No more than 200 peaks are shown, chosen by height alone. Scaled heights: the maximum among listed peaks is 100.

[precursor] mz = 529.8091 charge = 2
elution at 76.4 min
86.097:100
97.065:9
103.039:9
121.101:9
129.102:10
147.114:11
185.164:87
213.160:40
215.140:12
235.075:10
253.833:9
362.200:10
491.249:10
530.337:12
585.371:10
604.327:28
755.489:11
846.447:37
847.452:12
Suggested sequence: LVLELESQK
Reliability: 0.99
Modifications: none
Formula: C47H83N11O16
Precursor error: +1.6 ppm
Bonds covered: 5 of 8
Protein: Flagellar associated protein (CHLRE_16g668150v5, A0A2K3CUF3)
Organism: Chlamydomonas reinhardtii
Fragment matches: 86.097 (immonium L/I); 129.102 (y1-H2O); 147.114 (y1); 185.164 (a2); 213.160 (b2); 362.200 (y3); 491.249 (y4); 604.327 (y5); 846.447 (y7); 847.452 (y7 isotope)

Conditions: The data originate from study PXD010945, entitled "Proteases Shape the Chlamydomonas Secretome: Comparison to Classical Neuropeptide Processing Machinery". Taxon: Chlamydomonas reinhardtii. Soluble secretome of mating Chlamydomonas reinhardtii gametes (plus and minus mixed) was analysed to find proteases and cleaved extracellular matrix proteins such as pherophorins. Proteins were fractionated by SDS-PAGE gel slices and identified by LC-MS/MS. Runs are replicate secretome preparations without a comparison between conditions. Sample details: material: soluble secretome of mating gametes; extract: SDS-PAGE gel slice, tryptic digest. The protein sample was treated with trypsin for digestion. Instrument used: Orbitrap Fusion.